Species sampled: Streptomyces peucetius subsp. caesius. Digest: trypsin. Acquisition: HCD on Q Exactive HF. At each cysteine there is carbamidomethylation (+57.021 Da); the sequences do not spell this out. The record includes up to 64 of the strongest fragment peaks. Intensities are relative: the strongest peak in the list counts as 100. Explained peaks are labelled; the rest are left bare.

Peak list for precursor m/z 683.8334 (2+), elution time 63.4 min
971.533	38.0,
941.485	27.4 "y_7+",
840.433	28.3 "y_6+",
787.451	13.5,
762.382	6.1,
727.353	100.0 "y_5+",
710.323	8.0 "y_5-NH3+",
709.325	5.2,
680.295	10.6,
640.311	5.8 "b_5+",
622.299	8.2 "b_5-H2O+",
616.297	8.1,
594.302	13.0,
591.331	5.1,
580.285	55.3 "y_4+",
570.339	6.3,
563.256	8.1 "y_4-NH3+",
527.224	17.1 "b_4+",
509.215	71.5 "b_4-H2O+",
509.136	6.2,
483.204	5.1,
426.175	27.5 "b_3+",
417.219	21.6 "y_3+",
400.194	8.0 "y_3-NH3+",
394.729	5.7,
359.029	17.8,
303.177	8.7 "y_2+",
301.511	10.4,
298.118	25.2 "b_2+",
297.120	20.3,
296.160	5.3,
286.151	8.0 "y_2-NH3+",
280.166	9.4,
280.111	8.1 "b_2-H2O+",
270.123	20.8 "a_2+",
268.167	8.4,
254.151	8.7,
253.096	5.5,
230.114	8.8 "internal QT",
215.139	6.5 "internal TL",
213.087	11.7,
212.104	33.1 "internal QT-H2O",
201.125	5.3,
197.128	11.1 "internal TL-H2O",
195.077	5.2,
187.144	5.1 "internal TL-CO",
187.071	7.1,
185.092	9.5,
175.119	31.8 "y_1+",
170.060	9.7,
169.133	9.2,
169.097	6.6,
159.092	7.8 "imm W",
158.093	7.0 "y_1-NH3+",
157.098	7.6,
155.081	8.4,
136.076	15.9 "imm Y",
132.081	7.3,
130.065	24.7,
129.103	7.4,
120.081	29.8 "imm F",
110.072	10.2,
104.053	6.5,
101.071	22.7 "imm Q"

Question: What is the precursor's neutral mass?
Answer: It comes to 1365.652 Da, via (m/z − 1.00728) × 2.

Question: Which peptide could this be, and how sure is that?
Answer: (pyro)-QWQTLFYNQR (almost certain, 99%)

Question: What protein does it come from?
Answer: Acetolactate synthase (OGH68_26050, A0ABY6IC68), residues 511 to 520.

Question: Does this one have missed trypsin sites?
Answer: None present.